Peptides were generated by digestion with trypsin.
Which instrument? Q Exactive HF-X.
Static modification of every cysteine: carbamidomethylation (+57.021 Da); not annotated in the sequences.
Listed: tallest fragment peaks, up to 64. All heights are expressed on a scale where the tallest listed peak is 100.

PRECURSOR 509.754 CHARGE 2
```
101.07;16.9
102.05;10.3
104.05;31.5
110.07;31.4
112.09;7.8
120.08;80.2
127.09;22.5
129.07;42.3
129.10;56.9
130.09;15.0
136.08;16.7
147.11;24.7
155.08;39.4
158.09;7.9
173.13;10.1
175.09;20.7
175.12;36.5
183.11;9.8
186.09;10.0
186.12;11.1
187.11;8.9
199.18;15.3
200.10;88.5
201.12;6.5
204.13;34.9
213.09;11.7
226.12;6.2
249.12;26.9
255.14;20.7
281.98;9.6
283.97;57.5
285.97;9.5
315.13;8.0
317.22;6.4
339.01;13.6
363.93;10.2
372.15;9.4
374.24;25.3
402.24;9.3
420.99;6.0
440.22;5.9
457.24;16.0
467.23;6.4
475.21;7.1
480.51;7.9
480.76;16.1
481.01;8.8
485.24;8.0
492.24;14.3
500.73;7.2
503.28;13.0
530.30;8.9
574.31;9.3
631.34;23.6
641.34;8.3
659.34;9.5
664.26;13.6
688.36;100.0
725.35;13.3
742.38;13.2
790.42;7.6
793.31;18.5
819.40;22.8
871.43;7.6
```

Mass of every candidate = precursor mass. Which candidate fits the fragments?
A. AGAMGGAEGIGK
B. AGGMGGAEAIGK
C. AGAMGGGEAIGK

Select A (AGAMGGAEGIGK).

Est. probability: 99%
Fragment annotation: 147.11: y1; 204.13: y2; 317.22: y3; 374.24: y4; 503.28: y5; 574.31: y6; 631.34: y7; 688.36: y8; 819.40: y9; 129.07: b2; 200.10: b3; 129.10: y1-H2O; 130.09: y1-NH3; 186.12: y2-H2O; 187.11: y2-NH3; 101.07: a2; 186.09: internal GGA; 315.13: internal GGAE; 102.05: imm(E); 104.05: imm(M)